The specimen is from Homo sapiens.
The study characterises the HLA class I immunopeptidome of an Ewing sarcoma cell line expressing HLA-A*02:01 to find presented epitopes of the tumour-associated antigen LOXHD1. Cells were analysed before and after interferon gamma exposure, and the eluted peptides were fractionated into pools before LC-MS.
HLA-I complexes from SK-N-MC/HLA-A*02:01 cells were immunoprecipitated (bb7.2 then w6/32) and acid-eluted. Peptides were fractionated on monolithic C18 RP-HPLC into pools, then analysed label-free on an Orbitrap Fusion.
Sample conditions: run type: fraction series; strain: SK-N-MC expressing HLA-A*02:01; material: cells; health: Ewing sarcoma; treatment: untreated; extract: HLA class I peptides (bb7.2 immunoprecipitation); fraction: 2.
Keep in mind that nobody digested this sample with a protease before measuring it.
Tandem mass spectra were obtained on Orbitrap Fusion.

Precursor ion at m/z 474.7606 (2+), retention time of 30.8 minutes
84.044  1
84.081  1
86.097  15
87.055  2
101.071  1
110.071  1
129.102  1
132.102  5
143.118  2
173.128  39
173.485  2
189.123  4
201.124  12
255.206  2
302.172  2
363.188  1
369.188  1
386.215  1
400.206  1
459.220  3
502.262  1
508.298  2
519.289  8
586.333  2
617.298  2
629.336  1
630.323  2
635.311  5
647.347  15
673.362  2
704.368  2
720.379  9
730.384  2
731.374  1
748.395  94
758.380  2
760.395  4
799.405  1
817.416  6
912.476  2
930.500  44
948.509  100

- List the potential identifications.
  - SLTQRSSGL | 0.99

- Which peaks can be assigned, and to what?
  84.044 [Q-NH3 immonium] | 86.097 [L/I immonium] | 101.071 [Q immonium] | 132.102 [y1] | 173.128 [a2] | 189.123 [y2] | 201.124 [b2] | 302.172 [b3] | 363.188 [y4] | 386.215 [int(TQR)] | 400.206 [b8-H2O²⁺] | 502.262 [y5-NH3] | 519.289 [y5] | 586.333 [b5] | 629.336 [y6-H2O] | 630.323 [y6-NH3] | 647.347 [y6] | 673.362 [b6] | 730.384 [y7-H2O] | 731.374 [y7-NH3] | 748.395 [y7] | 760.395 [b7] | 799.405 [b8-H2O] | 817.416 [b8] | 948.509 [prec]

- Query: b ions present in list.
  b2, b3, b5, b6, b7 and b8.